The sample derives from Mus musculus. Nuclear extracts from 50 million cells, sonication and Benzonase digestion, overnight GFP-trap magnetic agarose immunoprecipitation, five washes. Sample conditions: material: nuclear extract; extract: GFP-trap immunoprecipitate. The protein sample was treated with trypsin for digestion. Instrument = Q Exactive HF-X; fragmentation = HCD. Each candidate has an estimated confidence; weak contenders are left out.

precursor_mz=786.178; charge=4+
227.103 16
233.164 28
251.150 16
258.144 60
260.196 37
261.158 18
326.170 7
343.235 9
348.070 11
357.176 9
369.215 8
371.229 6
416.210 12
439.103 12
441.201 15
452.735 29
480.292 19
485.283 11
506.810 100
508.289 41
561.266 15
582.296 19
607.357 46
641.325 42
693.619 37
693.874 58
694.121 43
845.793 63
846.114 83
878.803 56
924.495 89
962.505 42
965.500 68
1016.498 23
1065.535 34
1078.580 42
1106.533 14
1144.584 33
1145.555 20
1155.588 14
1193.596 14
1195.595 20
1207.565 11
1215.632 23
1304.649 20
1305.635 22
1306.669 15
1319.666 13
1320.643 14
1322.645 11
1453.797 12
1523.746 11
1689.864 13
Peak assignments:
260.20 → y2 +IK
506.81 → y8^2
845.79 → y22^3
878.80 → y23^3 +V
924.50 → y24^3 +H
258.14 → b3 +SGL
371.23 → b4 +I
508.29 → b5 +H
607.36 → b6 +V
1306.67 → b12
1689.86 → b16
1065.54 → b20^2
343.24 → a4
480.29 → a5
326.17 → internal PVE
Suggested sequence: SGLIHVGDELREVNGIPVEDKRPEEIIK
How sure: very likely
Monoisotopic mass: 3140.6830 Da; Explained intensity: 39%; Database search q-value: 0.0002